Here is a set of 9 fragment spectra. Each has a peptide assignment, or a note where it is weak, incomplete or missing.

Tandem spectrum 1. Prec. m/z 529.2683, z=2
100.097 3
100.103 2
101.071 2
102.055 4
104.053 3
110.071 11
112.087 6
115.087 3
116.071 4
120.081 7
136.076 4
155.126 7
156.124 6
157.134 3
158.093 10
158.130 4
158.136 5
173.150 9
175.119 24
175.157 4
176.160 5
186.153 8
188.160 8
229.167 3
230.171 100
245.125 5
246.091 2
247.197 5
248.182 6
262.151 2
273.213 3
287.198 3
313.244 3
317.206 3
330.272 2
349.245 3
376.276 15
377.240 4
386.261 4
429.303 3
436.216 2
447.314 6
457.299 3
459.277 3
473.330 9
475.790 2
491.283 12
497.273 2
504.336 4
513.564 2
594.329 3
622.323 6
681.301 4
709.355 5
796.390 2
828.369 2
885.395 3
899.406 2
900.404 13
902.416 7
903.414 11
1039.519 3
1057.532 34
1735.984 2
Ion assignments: {"y1": 175.12, "y2": 262.15, "y4": 436.22, "y6": 681.30, "b1": 377.24, "b2": 491.28, "b3": 622.32, "b4": 709.36, "b5": 796.39, "y1-NH3": 158.09, "y2-NH3": 245.13, "a1": 349.25, "a3": 594.33, "precursor": 1057.53, "imm. M": 104.05, "imm. R-NH3": 112.09, "imm. F": 120.08, "tag ion": 230.17}
Possible sequences: {"[TMT6plex]-FNMSSSR": "almost certain, 99%"}
Share of listed intensity explained: 51%

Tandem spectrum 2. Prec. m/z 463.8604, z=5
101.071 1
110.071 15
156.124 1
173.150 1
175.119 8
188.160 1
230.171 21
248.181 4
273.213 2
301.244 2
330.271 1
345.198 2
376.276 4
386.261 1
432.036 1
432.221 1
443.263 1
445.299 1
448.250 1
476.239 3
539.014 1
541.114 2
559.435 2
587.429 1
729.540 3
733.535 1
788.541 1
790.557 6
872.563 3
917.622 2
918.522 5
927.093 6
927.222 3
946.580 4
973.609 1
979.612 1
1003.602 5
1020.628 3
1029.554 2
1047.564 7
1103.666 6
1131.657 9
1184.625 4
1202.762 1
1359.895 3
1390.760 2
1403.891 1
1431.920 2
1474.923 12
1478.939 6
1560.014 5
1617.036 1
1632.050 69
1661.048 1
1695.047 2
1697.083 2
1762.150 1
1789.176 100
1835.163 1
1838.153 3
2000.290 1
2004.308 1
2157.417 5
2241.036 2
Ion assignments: {"y1": 175.12, "y4": 432.22, "y6": 918.52, "y7": 1047.56, "y8": 1184.63, "b1": 345.20, "b2": 476.24, "b4": 946.58, "b5": 1003.60, "b6": 1131.66, "y7-H2O": 1029.55, "a6": 1103.67, "imm. Q": 101.07, "imm. H": 110.07, "tag ion": 230.17}
Possible sequences: {"[TMT6plex]-N[Deamidated]MLK[TMT6plex]GQHEK[TMT6plex]EAADR": "almost certain, 99%"}
Share of listed intensity explained: 25%
Protein: PC4 and SFRS1-interacting protein (PSIP1, O75475)

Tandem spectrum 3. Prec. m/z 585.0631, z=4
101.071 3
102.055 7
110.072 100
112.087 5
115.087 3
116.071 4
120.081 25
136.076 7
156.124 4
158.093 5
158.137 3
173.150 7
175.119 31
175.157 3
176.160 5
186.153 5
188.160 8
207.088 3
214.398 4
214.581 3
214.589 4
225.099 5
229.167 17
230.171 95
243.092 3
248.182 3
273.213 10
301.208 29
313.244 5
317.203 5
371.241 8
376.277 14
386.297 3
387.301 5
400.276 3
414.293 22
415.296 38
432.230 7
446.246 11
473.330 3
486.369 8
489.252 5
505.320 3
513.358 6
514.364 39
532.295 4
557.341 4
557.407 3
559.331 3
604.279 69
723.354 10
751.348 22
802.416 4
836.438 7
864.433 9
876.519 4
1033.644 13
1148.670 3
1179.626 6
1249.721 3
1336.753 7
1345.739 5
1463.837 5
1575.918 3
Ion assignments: {"y1": 376.28, "y2": 505.32, "y5": 1033.64, "y6": 1148.67, "y7": 1249.72, "y8": 1336.75, "b1": 317.20, "b2": 432.23, "b3": 489.25, "b4": 604.28, "b5": 751.35, "b6": 864.43, "a5": 723.35, "a6": 836.44, "imm. E": 102.06, "imm. H": 110.07, "imm. F": 120.08, "tag ion": 230.17}
Possible sequences: {"[TMT6plex]-SDGDFLHSTN[Deamidated]GNK[TMT6plex]EK[TMT6plex]": "almost certain, 98%"}
Share of listed intensity explained: 53%
Protein: Ceramide transfer protein (CERT1, Q9Y5P4)

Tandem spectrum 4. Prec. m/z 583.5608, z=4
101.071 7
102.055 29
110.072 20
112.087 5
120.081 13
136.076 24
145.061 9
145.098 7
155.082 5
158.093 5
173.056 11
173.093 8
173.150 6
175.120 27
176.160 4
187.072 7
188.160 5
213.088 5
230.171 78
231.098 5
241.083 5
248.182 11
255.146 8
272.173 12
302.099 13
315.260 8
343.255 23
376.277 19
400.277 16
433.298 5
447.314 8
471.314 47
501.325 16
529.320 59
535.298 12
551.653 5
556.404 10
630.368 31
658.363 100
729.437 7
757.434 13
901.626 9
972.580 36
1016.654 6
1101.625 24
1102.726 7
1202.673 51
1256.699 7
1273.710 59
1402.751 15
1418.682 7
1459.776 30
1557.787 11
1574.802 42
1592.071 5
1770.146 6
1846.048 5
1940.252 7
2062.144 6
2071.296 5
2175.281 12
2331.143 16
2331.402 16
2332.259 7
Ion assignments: {"y1": 175.12, "y2": 272.17, "y6": 972.58, "y7": 1101.63, "y8": 1202.67, "y9": 1273.71, "y10": 1402.75, "y11": 1459.78, "y12": 1574.80, "b1": 343.26, "b2": 400.28, "b3": 529.32, "b4": 658.36, "b5": 757.43, "y1-NH3": 158.09, "y2-NH3": 255.15, "y12-NH3": 1557.79, "a1": 315.26, "a3": 501.33, "a4": 630.37, "a5": 729.44, "int. N[Deamidated]G-CO": 145.06, "int. AT-CO": 145.10, "int. AT-H2O": 155.08, "int. N[Deamidated]G": 173.06, "int. AT": 173.09, "int. GE": 187.07, "int. TE-H2O": 213.09, "int. TE": 231.10, "int. N[Deamidated]GE": 302.10, "imm. Q": 101.07, "imm. E": 102.06, "imm. R-NH3": 112.09, "tag ion": 230.17}
Possible sequences: {"[TMT6plex]-LGEEVN[Deamidated]GEATESQQK[TMT6plex]PR": "highly likely, 90%"}
Share of listed intensity explained: 71%
Protein: Exonuclease 3'-5' domain-containing protein 2 (EXD2, Q9NVH0)

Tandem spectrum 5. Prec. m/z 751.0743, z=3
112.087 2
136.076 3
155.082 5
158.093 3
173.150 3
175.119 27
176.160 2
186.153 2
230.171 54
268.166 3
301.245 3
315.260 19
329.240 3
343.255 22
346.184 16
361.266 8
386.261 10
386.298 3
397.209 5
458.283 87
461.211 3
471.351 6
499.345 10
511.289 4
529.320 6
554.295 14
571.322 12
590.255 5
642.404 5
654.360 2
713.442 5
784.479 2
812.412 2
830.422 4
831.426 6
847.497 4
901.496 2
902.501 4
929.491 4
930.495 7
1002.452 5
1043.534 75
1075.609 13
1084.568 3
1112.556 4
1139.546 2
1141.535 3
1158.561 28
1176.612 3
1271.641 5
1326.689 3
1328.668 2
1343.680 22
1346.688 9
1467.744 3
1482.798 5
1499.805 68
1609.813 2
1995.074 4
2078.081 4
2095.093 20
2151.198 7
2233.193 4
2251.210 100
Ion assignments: {"y1": 175.12, "y5": 847.50, "y7": 1075.61, "y11": 1467.74, "y13": 1609.81, "b1": 458.28, "b2": 529.32, "b3": 642.40, "b4": 713.44, "b5": 784.48, "b9": 1176.61, "y1-NH3": 158.09, "precursor": 2251.21, "imm. R-NH3": 112.09, "imm. Y": 136.08, "tag ion": 230.17}
Possible sequences: {"[TMT6plex]-K[Succinyl]ALAAGGYDVEK[TMT6plex]NNSR": "highly likely, 90%"}
Share of listed intensity explained: 41%
Protein: Histone H1.5 (H1-5, P16401)

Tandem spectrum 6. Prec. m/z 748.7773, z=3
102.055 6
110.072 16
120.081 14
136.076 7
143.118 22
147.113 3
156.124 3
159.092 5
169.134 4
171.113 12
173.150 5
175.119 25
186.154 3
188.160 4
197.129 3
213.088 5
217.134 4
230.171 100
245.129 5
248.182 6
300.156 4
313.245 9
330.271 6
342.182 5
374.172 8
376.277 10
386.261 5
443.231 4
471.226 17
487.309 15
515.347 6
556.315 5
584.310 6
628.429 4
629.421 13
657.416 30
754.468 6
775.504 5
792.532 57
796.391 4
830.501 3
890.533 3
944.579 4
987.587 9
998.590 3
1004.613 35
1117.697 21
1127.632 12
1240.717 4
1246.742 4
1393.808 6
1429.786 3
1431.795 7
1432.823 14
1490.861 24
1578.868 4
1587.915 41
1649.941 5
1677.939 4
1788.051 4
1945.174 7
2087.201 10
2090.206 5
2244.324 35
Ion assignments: {"y1": 175.12, "y4": 792.53, "y6": 1004.61, "y7": 1117.70, "y8": 1246.74, "y9": 1393.81, "y10": 1490.86, "y11": 1587.92, "y12": 1945.17, "b2": 171.11, "b3": 300.16, "b4": 657.42, "b5": 754.47, "b7": 998.59, "b8": 1127.63, "b9": 1240.72, "y2-NH3": 515.35, "y4-NH3": 775.50, "y5-NH3": 890.53, "y6-NH3": 987.59, "a2": 143.12, "a4": 629.42, "precursor": 2244.32, "int. PD": 213.09, "int. PF-CO": 217.13, "int. PF": 245.13, "int. PPF": 342.18, "int. PFE": 374.17, "int. PPFE": 471.23, "int. EK[TMT6plex]": 487.31, "int. PPFEL": 584.31, "int. PDFIK[TMT6plex]": 830.50, "imm. E": 102.06, "imm. F": 120.08, "tag ion": 230.17}
Possible sequences: {"GIEK[TMT6plex]PPFELPDFIK[TMT6plex]R": "almost certain, 99%"}
Share of listed intensity explained: 77%
Protein: Splicing factor 3B subunit 2 (SF3B2, Q13435)

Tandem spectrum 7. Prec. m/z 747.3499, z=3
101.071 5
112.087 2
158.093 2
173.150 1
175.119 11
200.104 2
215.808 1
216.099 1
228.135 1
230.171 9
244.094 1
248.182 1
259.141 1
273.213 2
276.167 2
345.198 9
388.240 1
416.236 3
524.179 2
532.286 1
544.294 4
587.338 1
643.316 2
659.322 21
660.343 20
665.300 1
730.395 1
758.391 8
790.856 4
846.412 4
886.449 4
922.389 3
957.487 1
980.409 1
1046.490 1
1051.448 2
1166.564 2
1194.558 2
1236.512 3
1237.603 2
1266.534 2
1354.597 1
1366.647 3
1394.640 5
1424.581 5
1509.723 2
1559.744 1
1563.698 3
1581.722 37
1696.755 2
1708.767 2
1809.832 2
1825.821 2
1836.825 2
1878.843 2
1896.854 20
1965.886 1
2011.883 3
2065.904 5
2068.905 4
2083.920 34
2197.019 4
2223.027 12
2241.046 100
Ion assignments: none made
Possible sequences: not identified

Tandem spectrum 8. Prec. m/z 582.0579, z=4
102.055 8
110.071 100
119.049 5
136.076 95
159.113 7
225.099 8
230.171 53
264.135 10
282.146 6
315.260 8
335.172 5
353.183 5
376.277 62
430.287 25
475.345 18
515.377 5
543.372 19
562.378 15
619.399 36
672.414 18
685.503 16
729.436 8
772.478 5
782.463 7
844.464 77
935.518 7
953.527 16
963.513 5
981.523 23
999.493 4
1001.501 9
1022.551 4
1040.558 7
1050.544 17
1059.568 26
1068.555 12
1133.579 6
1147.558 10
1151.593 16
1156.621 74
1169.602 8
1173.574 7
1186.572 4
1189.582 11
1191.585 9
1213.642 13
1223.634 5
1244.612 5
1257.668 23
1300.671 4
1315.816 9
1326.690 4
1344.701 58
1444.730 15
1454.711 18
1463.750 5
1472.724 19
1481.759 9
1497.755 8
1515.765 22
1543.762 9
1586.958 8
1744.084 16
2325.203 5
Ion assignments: none made
Possible sequences: no confident match

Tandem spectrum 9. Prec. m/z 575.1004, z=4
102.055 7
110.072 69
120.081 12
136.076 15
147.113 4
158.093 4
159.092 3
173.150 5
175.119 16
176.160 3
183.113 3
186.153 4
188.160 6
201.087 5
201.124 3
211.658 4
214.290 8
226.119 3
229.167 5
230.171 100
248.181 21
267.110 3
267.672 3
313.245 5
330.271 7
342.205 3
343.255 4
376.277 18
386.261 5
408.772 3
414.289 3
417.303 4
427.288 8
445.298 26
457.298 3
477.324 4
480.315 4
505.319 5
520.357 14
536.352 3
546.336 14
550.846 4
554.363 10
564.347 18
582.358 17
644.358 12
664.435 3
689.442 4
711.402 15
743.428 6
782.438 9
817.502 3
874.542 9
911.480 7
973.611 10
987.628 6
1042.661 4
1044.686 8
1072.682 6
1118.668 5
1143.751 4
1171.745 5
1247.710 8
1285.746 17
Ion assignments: {"y1": 376.28, "y2": 505.32, "y4": 689.44, "y5": 817.50, "b2": 445.30, "b3": 582.36, "b4": 711.40, "b5": 782.44, "b6": 911.48, "b2-H2O": 427.29, "b3-H2O": 564.35, "a1": 330.27, "a2": 417.30, "a3": 554.36, "int. EVL": 342.21, "imm. E": 102.06, "imm. H": 110.07, "tag ion": 230.17}
Possible sequences: {"K[TMT6plex]SHEAEVLK[TMT6plex]QLAEK[TMT6plex]": "highly likely, 95%"}
Share of listed intensity explained: 53%
Protein: Stathmin (STMN1, P16949)

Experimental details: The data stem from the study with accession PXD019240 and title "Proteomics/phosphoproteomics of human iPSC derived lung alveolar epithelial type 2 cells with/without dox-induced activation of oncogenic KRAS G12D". The sample material stems from Homo sapiens. Digested with trypsin. Acquired on Q Exactive HF-X. Fragments with a clear isotope pattern were recalculated as singly charged ions.